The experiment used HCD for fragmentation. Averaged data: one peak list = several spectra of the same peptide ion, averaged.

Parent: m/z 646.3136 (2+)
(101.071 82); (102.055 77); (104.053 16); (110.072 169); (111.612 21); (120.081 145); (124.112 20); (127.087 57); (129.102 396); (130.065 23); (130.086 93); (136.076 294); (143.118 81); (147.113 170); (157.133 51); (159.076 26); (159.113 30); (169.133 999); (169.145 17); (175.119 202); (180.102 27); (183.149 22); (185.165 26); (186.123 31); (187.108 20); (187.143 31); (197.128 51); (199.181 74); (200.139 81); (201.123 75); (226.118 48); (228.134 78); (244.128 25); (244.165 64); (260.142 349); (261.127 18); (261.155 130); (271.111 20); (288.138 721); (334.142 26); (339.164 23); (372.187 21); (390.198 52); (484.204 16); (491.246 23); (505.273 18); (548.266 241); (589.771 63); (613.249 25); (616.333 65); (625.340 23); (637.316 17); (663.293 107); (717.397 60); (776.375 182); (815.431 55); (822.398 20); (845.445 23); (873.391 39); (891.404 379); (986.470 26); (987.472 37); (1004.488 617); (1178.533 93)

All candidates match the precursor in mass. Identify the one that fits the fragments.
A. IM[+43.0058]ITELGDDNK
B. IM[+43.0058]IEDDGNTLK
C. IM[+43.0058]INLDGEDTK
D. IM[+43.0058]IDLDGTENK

D fits best. b and y ions matched to peaks: 7 for A, 6 for B, 6 for C and 12 for D.

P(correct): 99%
Fragment annotation:
| m/z | ion |
|---|---|
| 288.14 | b2 |
| 1004.49 | y9 |
| 129.10 | y1-H2O |
| 891.40 | y8 |
| 260.14 | a2 |
| 548.27 | y5 |
| 776.38 | y7 |
| 147.11 | y1 |
| 261.16 | y2 |
| 663.29 | y6 |
| 1178.53 | y10 |
| 130.09 | y1-NH3 |
| 102.06 | imm. E |
| 589.77 | y10++ |
| 390.20 | y3 |
| 873.39 | y8-H2O |
| 986.47 | y9-H2O |
| 159.08 | internal-GT |
| 244.13 | y2-NH3 |
| 491.25 | y4 |
| 372.19 | y3-H2O |
| 104.05 | imm. M |